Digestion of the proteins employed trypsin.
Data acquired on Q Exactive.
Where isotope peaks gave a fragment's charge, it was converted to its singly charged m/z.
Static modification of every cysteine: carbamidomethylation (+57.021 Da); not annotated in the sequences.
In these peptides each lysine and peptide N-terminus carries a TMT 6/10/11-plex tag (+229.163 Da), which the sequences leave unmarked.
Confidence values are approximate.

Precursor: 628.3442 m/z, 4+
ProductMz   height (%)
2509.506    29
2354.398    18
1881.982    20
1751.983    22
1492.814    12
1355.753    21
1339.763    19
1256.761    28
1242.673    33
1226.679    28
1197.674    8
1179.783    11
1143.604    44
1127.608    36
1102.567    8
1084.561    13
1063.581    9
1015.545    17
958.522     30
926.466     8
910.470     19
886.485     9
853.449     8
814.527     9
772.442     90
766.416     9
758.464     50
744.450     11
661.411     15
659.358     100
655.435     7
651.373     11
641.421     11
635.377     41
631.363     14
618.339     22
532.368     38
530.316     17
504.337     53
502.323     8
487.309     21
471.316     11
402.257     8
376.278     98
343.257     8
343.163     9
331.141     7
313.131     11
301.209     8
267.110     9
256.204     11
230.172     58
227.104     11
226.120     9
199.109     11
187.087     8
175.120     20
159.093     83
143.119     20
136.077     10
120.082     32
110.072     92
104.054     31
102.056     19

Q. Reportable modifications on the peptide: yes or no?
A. Yes, it is modified: oxidation on M13.

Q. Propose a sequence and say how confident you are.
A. LQLGFSHDVIHEM[Oxidation]PEGVK, 95%

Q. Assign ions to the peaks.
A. 376.278 -> y_1 | 532.368 -> y_3 | 661.411 -> y_4 | 758.464 -> y_5 | 1084.561 -> y_17^2 | 343.257 -> b_1 | 471.316 -> b_2 | 641.421 -> b_4 | 1127.608 -> b_8 | 1226.679 -> b_9 | 1339.763 -> b_10 | 926.466 -> y_14-H2O^2 | 102.056 -> imm E | 104.054 -> imm M | 110.072 -> imm H | 120.082 -> imm F | 230.172 -> intact tag

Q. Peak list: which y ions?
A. y1, y3, y4, y5 and y17.